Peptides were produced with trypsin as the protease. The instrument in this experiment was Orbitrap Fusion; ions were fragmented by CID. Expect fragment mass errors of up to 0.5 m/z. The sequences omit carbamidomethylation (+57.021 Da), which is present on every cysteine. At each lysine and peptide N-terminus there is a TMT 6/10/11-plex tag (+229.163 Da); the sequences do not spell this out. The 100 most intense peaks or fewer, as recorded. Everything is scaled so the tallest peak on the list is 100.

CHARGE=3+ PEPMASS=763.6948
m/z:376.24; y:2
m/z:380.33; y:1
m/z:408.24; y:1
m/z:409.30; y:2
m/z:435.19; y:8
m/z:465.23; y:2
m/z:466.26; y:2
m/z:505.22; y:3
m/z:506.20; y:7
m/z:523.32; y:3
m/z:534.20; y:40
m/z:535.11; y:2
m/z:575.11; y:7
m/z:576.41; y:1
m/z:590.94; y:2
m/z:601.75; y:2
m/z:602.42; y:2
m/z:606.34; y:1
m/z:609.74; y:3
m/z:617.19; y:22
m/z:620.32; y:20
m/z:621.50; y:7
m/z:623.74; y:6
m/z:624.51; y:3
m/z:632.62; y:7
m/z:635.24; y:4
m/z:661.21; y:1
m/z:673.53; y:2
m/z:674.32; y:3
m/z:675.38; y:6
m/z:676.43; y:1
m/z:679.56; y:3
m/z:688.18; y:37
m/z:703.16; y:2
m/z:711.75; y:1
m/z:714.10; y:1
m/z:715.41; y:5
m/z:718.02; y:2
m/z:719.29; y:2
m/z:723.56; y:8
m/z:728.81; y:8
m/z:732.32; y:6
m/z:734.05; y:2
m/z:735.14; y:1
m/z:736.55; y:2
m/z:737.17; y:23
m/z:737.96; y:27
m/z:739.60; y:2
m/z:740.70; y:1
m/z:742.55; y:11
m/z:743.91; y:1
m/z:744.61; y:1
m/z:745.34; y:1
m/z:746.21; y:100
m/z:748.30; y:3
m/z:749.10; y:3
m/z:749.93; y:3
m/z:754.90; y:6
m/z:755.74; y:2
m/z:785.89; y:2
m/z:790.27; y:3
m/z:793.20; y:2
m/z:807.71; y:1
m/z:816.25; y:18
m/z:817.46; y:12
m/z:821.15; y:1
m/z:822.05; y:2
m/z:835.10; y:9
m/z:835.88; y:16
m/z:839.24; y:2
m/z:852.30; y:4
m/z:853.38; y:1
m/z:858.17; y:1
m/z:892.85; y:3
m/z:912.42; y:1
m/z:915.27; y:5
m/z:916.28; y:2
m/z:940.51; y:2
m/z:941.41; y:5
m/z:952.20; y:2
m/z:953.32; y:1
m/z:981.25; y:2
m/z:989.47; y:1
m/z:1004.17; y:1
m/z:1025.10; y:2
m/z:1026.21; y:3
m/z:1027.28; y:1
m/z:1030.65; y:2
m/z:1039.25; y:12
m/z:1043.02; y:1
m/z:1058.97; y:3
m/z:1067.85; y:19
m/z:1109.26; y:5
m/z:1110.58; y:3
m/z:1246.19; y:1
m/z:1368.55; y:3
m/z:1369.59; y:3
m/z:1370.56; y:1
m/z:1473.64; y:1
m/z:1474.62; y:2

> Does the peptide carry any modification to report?
No, there is none to report.

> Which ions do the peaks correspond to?
y6: 523.32
y7 +P: 620.32
y8 +V: 719.29
y9 +P: 816.25
y17^2+: 892.85
b6: 981.25
b7 +Q: 1109.26
b8^2+ +H: 623.74
b9^2+ +Q: 688.18
b10^2+ +V: 737.17
b12^2+ +PV: 835.88
b17^2+: 1039.25
b18^2+ +G: 1067.85
b4-H2O: 748.30
b10-NH3^2+ or b10-H2O^2+: 728.81
y7 M+1: 621.50

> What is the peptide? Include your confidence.
CDTCSQQHQVPVPGGPVGH
Probability correct: 99%

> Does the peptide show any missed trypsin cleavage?
Zero.

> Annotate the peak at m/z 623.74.
The peak at m/z 623.74 is assigned to b8^2+, which represents the first 8 residues (CDTCSQQH), charge 2+.

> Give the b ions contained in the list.
b6, b7, b8, b9, b10, b12, b17 and b18.